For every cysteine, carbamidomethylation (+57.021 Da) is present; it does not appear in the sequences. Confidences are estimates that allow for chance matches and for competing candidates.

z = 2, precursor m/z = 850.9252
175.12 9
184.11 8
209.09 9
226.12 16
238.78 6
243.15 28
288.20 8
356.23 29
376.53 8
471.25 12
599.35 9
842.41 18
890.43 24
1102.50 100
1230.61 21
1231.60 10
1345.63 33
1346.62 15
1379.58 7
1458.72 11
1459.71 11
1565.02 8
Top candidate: NKIDKPDAASEDELR
P(correct): 99%
Close rivals: -
Modifications: none; Elemental formula: C70H117N21O28; Theoretical neutral mass: 1699.8377 Da; Precursor error: -1.1 ppm; Explained intensity: 82%; Bonds covered: 7 of 14; Peptide ends: one end was not made by the enzyme; Residues the ladder does not order: N1-K2, P6-D7, A8-E13
Explained peaks:
y1: 175.12
b2-NH3: 226.12
b2: 243.15
y2: 288.20
b3: 356.23
b4: 471.25
b5: 599.35
parent-NH3^2+: 842.41
y8: 890.43
y10: 1102.50
y11: 1230.61
y12: 1345.63
y13: 1458.72
y13 13C: 1459.71

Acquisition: BioID proximity labelling in gametocytes, streptavidin enrichment of biotinylated proteins, then LC-MS/MS proteomics. Sample conditions: organism: Plasmodium falciparum. The proteins underwent trypsin digestion. Fragmentation by HCD.